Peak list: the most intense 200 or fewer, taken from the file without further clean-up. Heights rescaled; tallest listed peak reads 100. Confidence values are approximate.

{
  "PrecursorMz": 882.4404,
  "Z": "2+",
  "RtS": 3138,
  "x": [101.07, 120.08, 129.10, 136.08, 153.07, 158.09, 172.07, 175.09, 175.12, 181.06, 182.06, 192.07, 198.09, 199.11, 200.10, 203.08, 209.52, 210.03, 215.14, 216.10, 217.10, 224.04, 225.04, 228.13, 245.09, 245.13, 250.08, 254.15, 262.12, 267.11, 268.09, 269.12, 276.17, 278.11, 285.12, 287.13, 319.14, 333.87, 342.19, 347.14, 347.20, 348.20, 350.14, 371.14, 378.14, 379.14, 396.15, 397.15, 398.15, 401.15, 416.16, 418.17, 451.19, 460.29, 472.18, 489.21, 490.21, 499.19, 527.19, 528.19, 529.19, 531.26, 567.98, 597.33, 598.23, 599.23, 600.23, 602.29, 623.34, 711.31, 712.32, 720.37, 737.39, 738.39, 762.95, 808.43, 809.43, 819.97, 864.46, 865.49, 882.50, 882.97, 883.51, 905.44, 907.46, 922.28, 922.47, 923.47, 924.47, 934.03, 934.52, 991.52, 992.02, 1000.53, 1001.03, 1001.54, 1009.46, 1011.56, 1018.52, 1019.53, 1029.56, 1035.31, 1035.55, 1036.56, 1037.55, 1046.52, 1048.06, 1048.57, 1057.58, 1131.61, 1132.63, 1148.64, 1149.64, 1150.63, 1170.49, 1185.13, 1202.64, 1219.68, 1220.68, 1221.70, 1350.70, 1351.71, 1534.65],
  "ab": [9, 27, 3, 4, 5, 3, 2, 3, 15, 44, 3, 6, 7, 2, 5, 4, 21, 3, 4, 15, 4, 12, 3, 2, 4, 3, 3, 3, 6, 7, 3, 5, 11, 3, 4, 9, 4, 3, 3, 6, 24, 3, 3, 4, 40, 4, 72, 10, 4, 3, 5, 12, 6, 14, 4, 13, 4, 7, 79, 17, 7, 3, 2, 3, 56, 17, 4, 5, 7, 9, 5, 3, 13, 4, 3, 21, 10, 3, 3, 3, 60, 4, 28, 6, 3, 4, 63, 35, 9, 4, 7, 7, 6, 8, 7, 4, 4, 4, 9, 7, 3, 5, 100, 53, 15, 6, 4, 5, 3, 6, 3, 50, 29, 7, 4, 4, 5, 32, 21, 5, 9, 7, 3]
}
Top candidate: [-17.0265]-QASQM[+15.9949]AILNANYIATR
Posterior probability: 99%
Modified residues: cyclisation to pyroglutamate on the N-terminus and oxidation on M5
Molecular formula: C75H122N22O25S
Calculated mass: 1762.8672 Da
Precursor error: -0.6 ppm
Matched intensity: 56%
Bond coverage: 11 of 15
Residues whose order the peaks leave open: Q1-M5
Peak identities: 175.12 -> y(1)+; 276.17 -> y(2)+; 347.20 -> y(3)+; 460.29 -> y(4)+; 623.34 -> y(5)+; 737.39 -> y(6)+; 808.43 -> y(7)+; 922.47 -> y(8)+; 1035.55 -> y(9)+; 1148.64 -> y(10)+; 1219.68 -> y(11)+; 158.09 -> y(1)-NH3+; 720.37 -> y(6)-NH3+; 905.44 -> y(8)-NH3+; 1018.52 -> y(9)-NH3+; 1131.61 -> y(10)-NH3+; 527.19 -> b(5)-H2O+; 598.23 -> b(6)-H2O+; 711.31 -> b(7)-H2O+; 198.09 -> int. SQ-H2O; 216.10 -> int. SQ; 228.13 -> int. LN; 269.12 -> int. ASQ-H2O; 278.11 -> int. NY; 287.13 -> int. ASQ; 347.14 -> int. QM[+15.9949]A; 101.07 -> imm Q; 136.08 -> imm Y; 217.10 -> int. SQ isotope; 348.20 -> y(3)+ isotope; 528.19 -> b(5)-H2O+ isotope; 529.19 -> b(5)-H2O+ 2nd isotope; 599.23 -> b(6)-H2O+ isotope; 600.23 -> b(6)-H2O+ 2nd isotope; 738.39 -> y(6)+ isotope; 809.43 -> y(7)+ isotope; 923.47 -> y(8)+ isotope; 924.47 -> y(8)+ 2nd isotope; 1019.53 -> y(9)-NH3+ isotope; 1036.56 -> y(9)+ isotope; 1037.55 -> y(9)+ 2nd isotope; 1149.64 -> y(10)+ isotope; 1220.68 -> y(11)+ isotope

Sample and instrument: Proteolysis was carried out with trypsin. The mass spectrometer used for acquisition was Q Exactive HF.